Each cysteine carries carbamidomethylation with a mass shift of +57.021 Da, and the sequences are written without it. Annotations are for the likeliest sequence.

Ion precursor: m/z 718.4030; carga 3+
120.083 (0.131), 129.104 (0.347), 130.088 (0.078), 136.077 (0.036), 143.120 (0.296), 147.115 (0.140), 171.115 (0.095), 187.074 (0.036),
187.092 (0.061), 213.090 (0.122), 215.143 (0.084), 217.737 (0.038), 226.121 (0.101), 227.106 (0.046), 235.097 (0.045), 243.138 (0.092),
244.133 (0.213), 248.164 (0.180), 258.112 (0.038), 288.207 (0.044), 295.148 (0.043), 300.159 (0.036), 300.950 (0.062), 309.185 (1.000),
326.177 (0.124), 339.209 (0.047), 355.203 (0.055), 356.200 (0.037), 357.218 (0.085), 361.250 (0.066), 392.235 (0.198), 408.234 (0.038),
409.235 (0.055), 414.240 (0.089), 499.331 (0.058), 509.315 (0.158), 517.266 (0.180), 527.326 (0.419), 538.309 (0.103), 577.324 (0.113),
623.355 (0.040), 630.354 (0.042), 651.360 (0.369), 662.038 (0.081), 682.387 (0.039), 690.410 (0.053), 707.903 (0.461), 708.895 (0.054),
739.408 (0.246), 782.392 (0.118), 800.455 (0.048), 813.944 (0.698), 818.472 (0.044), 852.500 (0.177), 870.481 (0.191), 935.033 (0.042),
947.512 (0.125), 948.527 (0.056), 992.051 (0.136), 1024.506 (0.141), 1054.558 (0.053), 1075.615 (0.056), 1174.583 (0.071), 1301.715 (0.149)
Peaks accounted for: 147.115 [y1 +K]; 248.164 [y2 +T]; 361.250 [y3 +I]; 577.324 [y5 +SE]; 690.410 [y6 +I]; 818.472 [y7 +Q]; 947.512 [y8 +E]; 1075.615 [y9 +K]; 538.309 [y9^2]; 1301.715 [y11 +PE]; 651.360 [y11^2]; 707.903 [y12^2 +I]; 813.944 [y14^2 +PD]; 870.481 [y15^2 +L]; 623.355 [y16^3 +K]; 992.051 [y17^2 +D]; 171.115 [b2 +GI]; 414.240 [b4 +DK]; 527.326 [b5 +L]; 739.408 [b7 +PD]; 852.500 [b8 +I]; 129.104 [y1-H2O]; 130.088 [y1-NH3]; 800.455 [y7-H2O]; 509.315 [b5-H2O]; 143.120 [a2]; 499.331 [a5]; 213.090 [internal-PD]; 215.143 [internal-IT]; 227.106 [internal-PE]; 243.138 [internal-EI]; 244.133 [internal-DK]; 258.112 [internal-EQ]; 326.177 [internal-LPD]; 355.203 [internal-PEK]; 357.218 [internal-IDK]
Proposed sequence: GIDKLPDIPEKEQISEITK
Est. probability: 0.99
Matched intensity: 67% | Cleavages seen: 14 of 18 | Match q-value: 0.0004 | Neutral mass: 2152.187 Da

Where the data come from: The sample: material: bacterial cells; medium: meat simulation medium; time: exponential growth phase. Digestion: trypsin. Tandem mass spectra were obtained on Q Exactive HF-X by means of HCD fragmentation.